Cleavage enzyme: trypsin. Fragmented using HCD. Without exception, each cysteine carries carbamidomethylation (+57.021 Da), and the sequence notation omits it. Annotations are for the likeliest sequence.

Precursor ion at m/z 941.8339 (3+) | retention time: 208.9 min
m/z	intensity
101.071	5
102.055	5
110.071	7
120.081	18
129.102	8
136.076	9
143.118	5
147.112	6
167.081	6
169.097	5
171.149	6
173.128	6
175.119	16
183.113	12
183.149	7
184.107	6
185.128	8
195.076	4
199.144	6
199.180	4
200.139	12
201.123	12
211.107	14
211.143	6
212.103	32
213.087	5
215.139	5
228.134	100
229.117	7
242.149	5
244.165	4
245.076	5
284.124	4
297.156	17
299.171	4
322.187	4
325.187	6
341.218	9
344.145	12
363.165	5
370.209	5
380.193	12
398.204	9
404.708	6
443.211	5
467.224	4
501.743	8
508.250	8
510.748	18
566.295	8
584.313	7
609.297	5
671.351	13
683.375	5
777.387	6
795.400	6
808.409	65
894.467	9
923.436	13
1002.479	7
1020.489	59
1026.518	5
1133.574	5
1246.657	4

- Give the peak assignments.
  y1 at 175.119, y2 at 322.187, y4 at 584.313, y5 at 671.351, y6 at 808.409, y6²⁺ at 404.708, y7 at 923.436, y8 at 1020.489, y8²⁺ at 510.748, y9 at 1133.574, y10 at 1246.657, y13²⁺ at 795.400, y15²⁺ at 894.467, b2 at 228.134, b3 at 341.218, y8-H2O at 1002.479, y8-H2O²⁺ at 501.743, b2-NH3 at 211.107, a2 at 200.139, internal PA at 169.097, internal VV-CO at 171.149, internal IP-CO at 183.149, internal PN-CO at 184.107, internal VV at 199.144, internal VE-CO at 201.123, internal IP at 211.143, internal PN at 212.103, internal PN[Deamidated] at 213.087, internal VE at 229.117, internal ED at 245.076, internal PAQ at 297.156, internal NIP at 325.187, internal VED at 344.145, internal PNPA at 380.193, internal PAQT at 398.204, internal VVED at 443.211, internal PNPAQ at 508.250, internal PNPAQT at 609.297, immonium Q at 101.071, immonium E at 102.055, immonium H at 110.071, immonium F at 120.081, immonium Y at 136.076

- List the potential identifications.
  LNIPNPAQTSVVVEDLLPN[Deamidated]HSYVFR
Assignment confidence: 99%
Alternative assignments: -

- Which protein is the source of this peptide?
  Integrin beta-4 (ITGB4, P16144), residues 1575 to 1599.

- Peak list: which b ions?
  b2 and b3.

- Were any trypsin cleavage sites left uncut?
  Zero missed sites.